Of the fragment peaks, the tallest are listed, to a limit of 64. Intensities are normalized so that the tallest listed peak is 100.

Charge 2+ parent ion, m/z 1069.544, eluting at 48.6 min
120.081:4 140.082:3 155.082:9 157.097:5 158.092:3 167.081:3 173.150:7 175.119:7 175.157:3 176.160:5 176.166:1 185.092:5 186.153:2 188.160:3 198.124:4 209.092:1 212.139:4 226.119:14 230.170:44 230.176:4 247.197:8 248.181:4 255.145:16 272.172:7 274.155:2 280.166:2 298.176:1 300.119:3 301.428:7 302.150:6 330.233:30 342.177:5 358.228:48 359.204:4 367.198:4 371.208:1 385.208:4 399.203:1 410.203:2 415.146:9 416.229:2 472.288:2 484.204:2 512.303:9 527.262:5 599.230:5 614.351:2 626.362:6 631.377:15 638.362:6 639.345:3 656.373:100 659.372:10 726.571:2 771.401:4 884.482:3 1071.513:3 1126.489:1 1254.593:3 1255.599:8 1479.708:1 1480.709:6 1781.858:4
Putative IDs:
1. [TMT6plex]-QPGFPQPSPSDDPSLSPR - 99%
Intensity explained: 81%
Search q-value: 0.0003
Protein match: Protein phosphatase 1 regulatory subunit 14A (Ppp1r14a, Q91VC7)
Position in protein: 121-138
Organism: Mus musculus
Stretches of unproven order: P2-G3, P5-Q6, P7-D11, P13-S14
Fragment matches:
| m/z | ion |
|---|---|
| 175.119 | y1 |
| 272.172 | y2 |
| 359.204 | y3 |
| 472.288 | y4 |
| 656.373 | y6 |
| 771.401 | y7 |
| 1254.593 | y12 |
| 1479.708 | y14 |
| 358.228 | b1 |
| 512.303 | b3 |
| 659.372 | b4 |
| 884.482 | b6 |
| 158.092 | y1-NH3 |
| 255.145 | y2-NH3 |
| 342.177 | y3-NH3 |
| 638.362 | y6-H2O |
| 639.345 | y6-NH3 |
| 330.233 | a1 |
| 631.377 | a4 |
| 155.082 | internal-PG |
| 157.097 | internal-PS-CO |
| 167.081 | internal-PS-H2O |
| 185.092 | internal-PS |
| 198.124 | internal-PQ-CO |
| 226.119 | internal-PQ |
| 280.166 | internal-PSL-H2O |
| 298.176 | internal-PSL |
| 300.119 | internal-PSD |
| 302.150 | internal-PGF |
| 385.208 | internal-PSLS |
| 399.203 | internal-PGFP |
| 410.203 | internal-PQPS |
| 415.146 | internal-PSDD |
| 484.204 | internal-PSPSD |
| 527.262 | internal-PGFPQ |
| 599.230 | internal-PSPSDD |
| 120.081 | immonium F |
| 230.170 | whole tag |

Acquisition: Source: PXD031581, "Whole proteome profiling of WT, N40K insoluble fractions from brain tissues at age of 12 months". Sample: Mus musculus. Experimental condition: run type: fraction series; material: hippocampus; time: 12 months of age; extract: RIPA-insoluble fraction (8 M urea, 2% SDS); tmt mix: wild type and N40K transgenic; fraction: 34. Proteins were proteolysed with trypsin. Fragmentation by HCD; spectra measured on Q Exactive HF.